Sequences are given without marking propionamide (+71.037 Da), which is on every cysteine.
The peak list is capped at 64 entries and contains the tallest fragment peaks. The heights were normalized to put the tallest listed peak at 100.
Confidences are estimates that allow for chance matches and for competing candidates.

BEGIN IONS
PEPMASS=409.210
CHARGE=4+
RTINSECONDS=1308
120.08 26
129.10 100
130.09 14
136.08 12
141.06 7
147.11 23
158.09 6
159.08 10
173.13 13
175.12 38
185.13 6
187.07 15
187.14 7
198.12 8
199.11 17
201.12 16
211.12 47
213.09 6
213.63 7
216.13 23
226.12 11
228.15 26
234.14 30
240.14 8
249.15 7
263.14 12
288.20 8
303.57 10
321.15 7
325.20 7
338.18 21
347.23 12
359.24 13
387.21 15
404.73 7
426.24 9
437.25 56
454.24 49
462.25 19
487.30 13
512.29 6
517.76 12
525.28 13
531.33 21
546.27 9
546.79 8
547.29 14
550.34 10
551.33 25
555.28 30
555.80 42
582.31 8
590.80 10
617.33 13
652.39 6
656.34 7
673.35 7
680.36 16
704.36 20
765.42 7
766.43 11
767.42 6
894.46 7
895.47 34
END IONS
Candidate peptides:
- ARPEAGEDKEGFLSK [0.99]
Modifications: none
Formula: C70H112N20O25
Monoisotopic mass: 1632.8107 Da
Matched intensity: 49%
Bond coverage: 12 of 14
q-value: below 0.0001
Precursor neutral mass: 1632.811 Da
Assigned peaks:
  147.11 y1
  234.14 y2
  347.23 y3
  551.33 y5
  680.36 y6
  404.73 y7^2+
  462.25 y8^2+
  555.28 y10^2+
  590.80 y11^2+
  228.15 b2
  325.20 b3
  454.24 b4
  525.28 b5
  263.14 b5^2+
  582.31 b6
  129.10 y1-H2O
  130.09 y1-NH3
  216.13 y2-H2O
  517.76 y9-H2O^2+
  546.27 y10-H2O^2+
  211.12 b2-NH3
  426.24 a4
  120.08 F immonium
Probably co-isolated: ISKENTLVYR, 3+, precursor 408.23. Ions: y1 175.12, b2 201.12, y2 338.18, y3 437.25, y4 550.34, b6 673.35, y7 894.46

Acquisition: Sample species: Bos taurus. Cleavage enzyme: trypsin. Tandem mass spectra were obtained on Q Exactive HF.